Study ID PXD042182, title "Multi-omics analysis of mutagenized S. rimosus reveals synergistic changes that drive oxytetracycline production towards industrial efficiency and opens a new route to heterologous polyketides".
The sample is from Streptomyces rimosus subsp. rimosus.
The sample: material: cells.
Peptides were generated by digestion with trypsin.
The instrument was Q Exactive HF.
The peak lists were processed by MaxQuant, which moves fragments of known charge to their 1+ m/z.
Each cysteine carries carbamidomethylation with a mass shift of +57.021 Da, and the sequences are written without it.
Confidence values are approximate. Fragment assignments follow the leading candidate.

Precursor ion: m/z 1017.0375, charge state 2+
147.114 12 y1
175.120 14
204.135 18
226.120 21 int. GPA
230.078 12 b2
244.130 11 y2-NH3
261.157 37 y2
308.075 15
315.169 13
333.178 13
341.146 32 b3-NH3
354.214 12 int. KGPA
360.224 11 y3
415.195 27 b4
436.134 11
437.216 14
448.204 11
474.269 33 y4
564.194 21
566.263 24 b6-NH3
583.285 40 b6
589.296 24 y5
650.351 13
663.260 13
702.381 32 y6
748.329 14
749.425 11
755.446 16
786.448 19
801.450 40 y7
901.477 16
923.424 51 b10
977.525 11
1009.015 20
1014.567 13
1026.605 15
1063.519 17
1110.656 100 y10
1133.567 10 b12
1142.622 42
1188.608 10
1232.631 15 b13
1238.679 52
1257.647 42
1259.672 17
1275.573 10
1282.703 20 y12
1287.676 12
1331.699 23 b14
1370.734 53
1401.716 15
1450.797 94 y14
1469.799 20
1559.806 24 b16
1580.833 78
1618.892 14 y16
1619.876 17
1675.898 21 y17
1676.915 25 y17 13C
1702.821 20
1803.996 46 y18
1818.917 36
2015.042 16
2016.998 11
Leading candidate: NDKGPAPAGDPLVVLDNVNK (very strong)
Calculated monoisotopic mass: 2032.0589 Da | Bond coverage: 14 of 19 | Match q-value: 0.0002 | Organism: Streptomyces rimosus | Neutral mass: 2032.060 Da | Order not shown by the fragments: N1-D2, P5-A6, P7-A8, G9-D10, P11-L12